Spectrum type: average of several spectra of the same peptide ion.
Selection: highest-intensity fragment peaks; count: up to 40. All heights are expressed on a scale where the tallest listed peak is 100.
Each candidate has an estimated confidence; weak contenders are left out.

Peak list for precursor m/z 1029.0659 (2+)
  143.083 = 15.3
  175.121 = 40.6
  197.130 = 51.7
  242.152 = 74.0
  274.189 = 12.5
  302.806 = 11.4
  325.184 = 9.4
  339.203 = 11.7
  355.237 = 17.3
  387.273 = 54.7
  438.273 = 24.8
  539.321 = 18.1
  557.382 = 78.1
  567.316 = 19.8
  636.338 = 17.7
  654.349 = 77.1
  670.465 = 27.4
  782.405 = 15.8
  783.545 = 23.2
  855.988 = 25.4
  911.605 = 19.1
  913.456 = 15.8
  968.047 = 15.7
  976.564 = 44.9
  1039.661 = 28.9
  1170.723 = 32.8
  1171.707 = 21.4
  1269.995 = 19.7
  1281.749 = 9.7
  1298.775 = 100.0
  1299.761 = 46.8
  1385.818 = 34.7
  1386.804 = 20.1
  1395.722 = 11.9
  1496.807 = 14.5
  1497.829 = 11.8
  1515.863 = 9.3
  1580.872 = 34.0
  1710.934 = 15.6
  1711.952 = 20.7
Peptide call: AAVLMES(cam)QMQQLIGILVR (99%)
Modified residues: carbamidomethylation on S7; Chemical formula: C89H157N25O26S2; Explained intensity: 52%; Cleavages seen: 13 of 17; Species: Escherichia coli
Assignments: 175.121 -> y1; 274.189 -> y2; 387.273 -> y3; 557.382 -> y5; 670.465 -> y6; 783.545 -> y7; 911.605 -> y8; 1039.661 -> y9; 1170.723 -> y10; 1298.775 -> y11; 143.083 -> b2; 242.152 -> b3; 355.237 -> b4; 1281.749 -> y11-NH3; 1171.707 -> y10 isotope; 1299.761 -> y11 isotope

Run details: The sample analysed here came from Escherichia coli. Dissociation method: HCD.